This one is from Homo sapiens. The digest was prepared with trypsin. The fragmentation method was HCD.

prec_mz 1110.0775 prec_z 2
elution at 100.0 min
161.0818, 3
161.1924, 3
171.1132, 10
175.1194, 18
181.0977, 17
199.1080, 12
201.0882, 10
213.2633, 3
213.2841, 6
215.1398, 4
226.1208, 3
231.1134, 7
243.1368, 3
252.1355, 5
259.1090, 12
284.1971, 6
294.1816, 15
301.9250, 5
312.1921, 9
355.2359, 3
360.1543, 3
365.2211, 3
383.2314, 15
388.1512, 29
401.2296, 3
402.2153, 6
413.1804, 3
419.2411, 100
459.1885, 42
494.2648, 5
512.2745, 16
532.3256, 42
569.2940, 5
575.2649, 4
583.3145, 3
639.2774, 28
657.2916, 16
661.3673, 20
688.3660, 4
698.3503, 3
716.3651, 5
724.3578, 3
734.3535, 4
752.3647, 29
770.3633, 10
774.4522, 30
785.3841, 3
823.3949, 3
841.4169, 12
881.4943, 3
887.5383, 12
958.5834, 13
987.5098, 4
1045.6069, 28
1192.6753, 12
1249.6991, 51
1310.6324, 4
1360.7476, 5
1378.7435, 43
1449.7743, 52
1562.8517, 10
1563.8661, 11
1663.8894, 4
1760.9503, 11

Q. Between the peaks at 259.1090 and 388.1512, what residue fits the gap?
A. The residue matching the gap of 129.0422 is glutamate (E), residue mass 129.0426.

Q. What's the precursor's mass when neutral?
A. That works out to 2218.140 Da: (m/z − 1.00728) × 2.

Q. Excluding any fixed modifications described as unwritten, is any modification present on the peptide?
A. Yes, namely cyclisation to pyroglutamate on the N-terminus.

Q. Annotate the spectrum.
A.
175.1194,y1 +R
419.2411,y3 +PF
532.3256,y4 +I
661.3673,y5 +E
774.4522,y6 +L
887.5383,y7 +I
958.5834,y8 +A
1045.6069,y9 +S
1192.6753,y10 +F
1249.6991,y11 +G
1378.7435,y12 +E
1449.7743,y13 +A
1562.8517,y14 +L
1760.9503,y16 +PT
259.1090,b2 +(-17.03)-QF
388.1512,b3 +E
459.1885,b4 +A
657.2916,b6 +PT
841.4169,b8 +LA
401.2296,y3-H2O
402.2153,y3-NH3
639.2774,b6-H2O
752.3647,b7-H2O
823.3949,b8-H2O
231.1134,a2
360.1543,a3
171.1132,internal-PT-CO
181.0977,internal-PT-H2O
199.1080,internal-PT
201.0882,internal-EA
215.1398,internal-TL
243.1368,internal-LE
294.1816,internal-PTL-H2O
312.1921,internal-PTL
383.2314,internal-APTL
512.2745,internal-PTLAE
569.2940,internal-PTLAEG
1563.8661,y14 isotope

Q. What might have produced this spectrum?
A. (-17.03)-QFEAPTLAEGFSAILEIPFR
Est. probability: 99%
Not ruled out: n/a